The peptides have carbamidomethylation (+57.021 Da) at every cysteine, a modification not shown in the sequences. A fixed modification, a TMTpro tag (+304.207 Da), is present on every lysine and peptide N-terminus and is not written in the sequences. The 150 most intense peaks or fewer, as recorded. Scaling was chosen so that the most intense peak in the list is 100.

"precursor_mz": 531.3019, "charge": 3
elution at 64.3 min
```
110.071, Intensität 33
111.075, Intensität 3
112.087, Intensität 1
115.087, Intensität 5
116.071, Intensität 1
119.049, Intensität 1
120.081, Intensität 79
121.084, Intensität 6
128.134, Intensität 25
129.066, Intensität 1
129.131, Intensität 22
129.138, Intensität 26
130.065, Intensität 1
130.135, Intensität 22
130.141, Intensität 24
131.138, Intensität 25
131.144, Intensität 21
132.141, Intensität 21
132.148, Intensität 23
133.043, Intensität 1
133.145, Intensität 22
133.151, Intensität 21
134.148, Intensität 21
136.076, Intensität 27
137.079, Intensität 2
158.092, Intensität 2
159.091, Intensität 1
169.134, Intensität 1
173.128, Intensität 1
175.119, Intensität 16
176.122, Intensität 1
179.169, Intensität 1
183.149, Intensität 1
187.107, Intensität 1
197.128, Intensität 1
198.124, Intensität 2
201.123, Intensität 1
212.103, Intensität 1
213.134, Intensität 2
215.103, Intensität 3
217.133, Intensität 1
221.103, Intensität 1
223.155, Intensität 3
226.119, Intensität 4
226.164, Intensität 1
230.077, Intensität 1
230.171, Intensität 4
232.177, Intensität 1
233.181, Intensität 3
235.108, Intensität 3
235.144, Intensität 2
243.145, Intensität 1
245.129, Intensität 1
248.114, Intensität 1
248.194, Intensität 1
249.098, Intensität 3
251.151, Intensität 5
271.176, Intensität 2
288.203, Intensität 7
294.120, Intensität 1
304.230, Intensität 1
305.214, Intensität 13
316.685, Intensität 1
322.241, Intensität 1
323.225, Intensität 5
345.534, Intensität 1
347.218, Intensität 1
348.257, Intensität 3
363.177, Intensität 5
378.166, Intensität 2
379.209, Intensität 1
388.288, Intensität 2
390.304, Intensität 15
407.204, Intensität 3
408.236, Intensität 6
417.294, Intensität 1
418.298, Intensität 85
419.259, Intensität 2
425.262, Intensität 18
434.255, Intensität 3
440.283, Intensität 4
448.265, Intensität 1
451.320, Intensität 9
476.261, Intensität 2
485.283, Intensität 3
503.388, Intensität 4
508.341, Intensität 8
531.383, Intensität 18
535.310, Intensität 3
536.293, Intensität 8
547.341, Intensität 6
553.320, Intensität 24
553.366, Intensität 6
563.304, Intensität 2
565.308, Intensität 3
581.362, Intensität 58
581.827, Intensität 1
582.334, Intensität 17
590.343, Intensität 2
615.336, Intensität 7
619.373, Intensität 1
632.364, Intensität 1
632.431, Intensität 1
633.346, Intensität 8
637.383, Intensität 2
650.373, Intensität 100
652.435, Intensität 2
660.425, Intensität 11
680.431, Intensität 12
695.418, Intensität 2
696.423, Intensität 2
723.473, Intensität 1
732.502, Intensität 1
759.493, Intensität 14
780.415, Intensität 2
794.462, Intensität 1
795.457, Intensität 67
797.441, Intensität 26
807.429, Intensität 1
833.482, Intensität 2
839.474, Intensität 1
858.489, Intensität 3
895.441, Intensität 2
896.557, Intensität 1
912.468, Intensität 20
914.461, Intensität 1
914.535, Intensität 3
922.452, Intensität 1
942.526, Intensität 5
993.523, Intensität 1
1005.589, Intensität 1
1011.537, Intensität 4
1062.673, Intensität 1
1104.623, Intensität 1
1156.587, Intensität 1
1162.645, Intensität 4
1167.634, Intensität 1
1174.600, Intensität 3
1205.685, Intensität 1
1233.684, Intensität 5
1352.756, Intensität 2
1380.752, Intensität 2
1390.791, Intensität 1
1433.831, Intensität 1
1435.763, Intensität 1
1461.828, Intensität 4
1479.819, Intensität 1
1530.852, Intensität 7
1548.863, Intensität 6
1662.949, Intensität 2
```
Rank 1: LYVDFPQHLR
Estimated confidence: near certain, 99%
Close rivals: nothing close
Modifications: only the fixed ones | Calculated mass: 1590.8843 Da | Order taken from the database: none
Identified fragments:
ion	m/z
immonium H	110.071
immonium H isotope	111.075
immonium R-NH3	112.087
immonium F	120.081
immonium F isotope	121.084
reporter ion	128.134
reporter ion	129.131
reporter ion	129.138
reporter ion	130.135
reporter ion	130.141
reporter ion	131.138
reporter ion	131.144
reporter ion	132.141
reporter ion	132.148
reporter ion	133.145
reporter ion	133.151
reporter ion	134.148
immonium Y	136.076
immonium Y isotope	137.079
y1-NH3	158.092
y1	175.119
y1 isotope	176.122
internal VD-CO	187.107
internal PQ-CO	198.124
y3^2	213.134
internal VD	215.103
internal FP-CO	217.133
internal HL-CO	223.155
internal PQ	226.119
internal FP	245.129
internal HL	251.151
y2-NH3	271.176
y2	288.203
intact tag	305.214
internal PQH	363.177
internal YVD	378.166
internal QHL	379.209
a1	390.304
y3-NH3	408.236
b1	418.298
y3	425.262
internal PQHL	476.261
y4-H2O	535.310
y4-NH3	536.293
y4	553.320
a2	553.366
b2	581.362
y5-NH3	633.346
y5	650.373
a3	652.435
b3	680.431
y6-NH3	780.415
b4	795.457
y6	797.441
y7-NH3	895.441
y7	912.468
a5	914.535
b5	942.526
y8-H2O	993.523
y8	1011.537
y9-H2O	1156.587
b7	1167.634
y9	1174.600

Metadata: The sample analysed here came from Rattus norvegicus. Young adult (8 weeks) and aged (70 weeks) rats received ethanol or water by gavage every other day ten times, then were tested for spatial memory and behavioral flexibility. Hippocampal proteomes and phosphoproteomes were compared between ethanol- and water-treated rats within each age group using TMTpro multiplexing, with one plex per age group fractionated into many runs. Recorded for this sample: material: hippocampus; time: aged (70 weeks old at start); tmt mix: ethanol gavage and water gavage rats; fraction: 11. The digesting enzyme was trypsin. Instrument = Q Exactive HF.